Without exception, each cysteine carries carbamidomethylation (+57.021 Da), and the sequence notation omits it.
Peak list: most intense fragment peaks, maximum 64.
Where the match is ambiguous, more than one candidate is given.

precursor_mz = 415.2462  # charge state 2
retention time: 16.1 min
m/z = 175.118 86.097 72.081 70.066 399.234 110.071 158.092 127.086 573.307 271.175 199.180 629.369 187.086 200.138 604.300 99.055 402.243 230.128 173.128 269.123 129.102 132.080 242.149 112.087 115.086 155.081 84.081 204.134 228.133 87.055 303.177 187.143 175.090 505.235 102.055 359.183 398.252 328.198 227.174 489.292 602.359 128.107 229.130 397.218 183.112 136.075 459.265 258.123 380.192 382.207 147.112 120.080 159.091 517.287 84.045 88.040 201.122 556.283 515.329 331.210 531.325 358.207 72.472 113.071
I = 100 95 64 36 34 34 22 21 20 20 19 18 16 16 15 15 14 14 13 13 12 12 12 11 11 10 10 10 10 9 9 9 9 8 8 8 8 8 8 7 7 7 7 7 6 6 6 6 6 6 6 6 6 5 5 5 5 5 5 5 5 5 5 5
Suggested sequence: VTNIVGAR
How sure: 99%
Molecular formula: C35H64N12O11
Error: -4.7 ppm
Share of listed intensity explained: 42%
Bond coverage: 5 of 7
Assigned peaks: {"y1": 175.12, "y3": 303.18, "y4": 402.24, "y5": 515.33, "y6": 629.37, "b2": 201.12, "y1-NH3": 158.09, "y2-NH3": 229.13, "b2-H2O": 183.11, "a2": 173.13, "internal VGA": 228.13, "immonium V": 72.08, "immonium L/I": 86.10, "immonium N": 87.06, "immonium R-NH3": 112.09}

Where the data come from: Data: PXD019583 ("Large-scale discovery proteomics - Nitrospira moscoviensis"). The sample was sourced from Nitrospira moscoviensis. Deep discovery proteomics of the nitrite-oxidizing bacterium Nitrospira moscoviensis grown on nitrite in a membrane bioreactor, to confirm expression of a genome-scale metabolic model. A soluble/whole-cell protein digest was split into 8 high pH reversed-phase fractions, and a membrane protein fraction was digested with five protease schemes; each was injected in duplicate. Sample conditions: run type: fraction series; strain: M-1; genome: NZ_CP011801.1; material: cells; medium: NOB mineral salts medium with nitrite; setting: membrane bioreactor, steady state; extract: soluble protein fraction, high pH reversed-phase fractionated; fraction: high pH fraction 3. enzyme=trypsin. Mass spectrometer: Q Exactive.